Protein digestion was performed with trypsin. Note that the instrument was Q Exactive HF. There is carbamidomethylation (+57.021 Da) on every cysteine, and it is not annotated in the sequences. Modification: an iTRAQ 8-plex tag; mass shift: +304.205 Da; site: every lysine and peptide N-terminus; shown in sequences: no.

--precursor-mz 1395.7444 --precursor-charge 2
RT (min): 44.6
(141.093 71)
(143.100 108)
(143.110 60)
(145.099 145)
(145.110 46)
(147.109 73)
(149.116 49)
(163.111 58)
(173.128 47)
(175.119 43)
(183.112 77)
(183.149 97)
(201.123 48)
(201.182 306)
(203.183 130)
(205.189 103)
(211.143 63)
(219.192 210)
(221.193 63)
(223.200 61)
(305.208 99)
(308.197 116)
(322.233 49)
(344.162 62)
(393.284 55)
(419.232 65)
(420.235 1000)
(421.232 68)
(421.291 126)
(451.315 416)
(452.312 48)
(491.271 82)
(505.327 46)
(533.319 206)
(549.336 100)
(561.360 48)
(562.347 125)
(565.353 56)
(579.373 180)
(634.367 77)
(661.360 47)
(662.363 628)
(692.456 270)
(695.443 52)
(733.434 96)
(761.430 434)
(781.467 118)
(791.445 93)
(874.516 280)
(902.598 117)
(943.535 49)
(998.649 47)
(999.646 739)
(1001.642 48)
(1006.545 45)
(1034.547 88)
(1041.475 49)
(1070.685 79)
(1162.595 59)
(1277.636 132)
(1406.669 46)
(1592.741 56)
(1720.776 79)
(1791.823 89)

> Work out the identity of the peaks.
451.315 y1+, 579.373 y2+, 692.456 y3+, 902.598 y5+, 999.646 y6+, 1070.685 y7+, 420.235 b1+, 533.319 b2+, 662.363 b3+, 761.430 b4+, 874.516 b5+, 1034.547 b6+, 1162.595 b7+, 1277.636 b8+, 1406.669 b9+, 1592.741 b11+, 1720.776 b12+, 1791.823 b13+, 561.360 y2-H2O+, 562.347 y2-NH3+, 505.327 a2+, 634.367 a3+, 733.434 a4+, 1006.545 a6+, 183.149 internal PI-CO, 211.143 internal PI, 308.197 internal PPI, 549.336 internal PPIIQ, 305.208 cleaved tag

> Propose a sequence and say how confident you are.
DIEVLCQDEGEQAPPIIQK (very strong)

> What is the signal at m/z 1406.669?
m/z 1406.669, ion b9+, the first 9 residues (DIEVLCQDE), charge 1+.

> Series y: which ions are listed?
y1, y2, y3, y5, y6 and y7.

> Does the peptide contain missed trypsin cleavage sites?
Zero.

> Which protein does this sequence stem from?
Microtubule-associated protein RP/EB family member 3 (C7M84_009833, A0A3R7QM52), residues 218 to 236.